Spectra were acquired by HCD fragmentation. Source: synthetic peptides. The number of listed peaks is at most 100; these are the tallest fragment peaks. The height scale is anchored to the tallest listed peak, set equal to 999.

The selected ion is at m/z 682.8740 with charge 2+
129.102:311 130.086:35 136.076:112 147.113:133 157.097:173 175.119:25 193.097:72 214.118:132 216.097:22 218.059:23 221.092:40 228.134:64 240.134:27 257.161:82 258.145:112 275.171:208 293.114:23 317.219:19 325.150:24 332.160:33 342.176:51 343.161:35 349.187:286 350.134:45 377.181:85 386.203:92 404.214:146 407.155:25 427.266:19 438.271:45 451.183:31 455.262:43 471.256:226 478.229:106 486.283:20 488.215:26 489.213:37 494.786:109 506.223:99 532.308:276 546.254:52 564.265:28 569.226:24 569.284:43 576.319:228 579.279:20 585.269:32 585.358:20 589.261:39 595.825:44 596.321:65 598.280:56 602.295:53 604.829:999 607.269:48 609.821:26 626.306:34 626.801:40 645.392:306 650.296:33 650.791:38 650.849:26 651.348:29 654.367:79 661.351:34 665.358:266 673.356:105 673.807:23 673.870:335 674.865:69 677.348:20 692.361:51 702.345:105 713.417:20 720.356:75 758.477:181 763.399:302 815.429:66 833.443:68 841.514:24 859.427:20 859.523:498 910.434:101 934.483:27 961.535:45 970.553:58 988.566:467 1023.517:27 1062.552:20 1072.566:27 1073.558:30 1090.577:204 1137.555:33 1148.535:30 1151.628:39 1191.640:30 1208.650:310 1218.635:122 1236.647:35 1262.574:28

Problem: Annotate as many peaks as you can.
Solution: 147.113 y1 +K | 275.171 y2 +Q | 404.214 y3 +E | 532.308 y4 +K | 645.392 y5 +L | 758.477 y6 +I | 859.523 y7 +T | 988.566 y8 +E | 494.786 y8++ | 1151.628 y9 +Y | 576.319 y9++ | 1208.650 y10 +G | 604.829 y10++ | 654.367 y11++ +V | 157.097 b2 +GV | 214.118 b3 +G | 377.181 b4 +Y | 506.223 b5 +E | 607.269 b6 +T | 720.356 b7 +I | 833.443 b8 +L | 961.535 b9 +K | 1090.577 b10 +E | 1218.635 b11 +Q | 609.821 b11++ | 130.086 y1-NH3 | 257.161 y2-H2O | 258.145 y2-NH3 | 386.203 y3-H2O | 841.514 y7-H2O | 970.553 y8-H2O | 595.825 y10-H2O++ | 596.321 y10-NH3++ | 488.215 b5-H2O | 589.261 b6-H2O | 702.345 b7-H2O | 815.429 b8-H2O | 1072.566 b10-H2O | 1073.558 b10-NH3 | 129.102 a2 | 349.187 a4 | 478.229 a5 | 579.279 a6 | 692.361 a7 | 673.870 precursor-H2O++ | 193.097 internal GY-CO | 221.092 internal GY | 293.114 internal YE | 350.134 internal GYE | 451.183 internal GYET | 136.076 imm Y

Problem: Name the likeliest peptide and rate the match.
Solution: GVGYETILKEQK (0.99)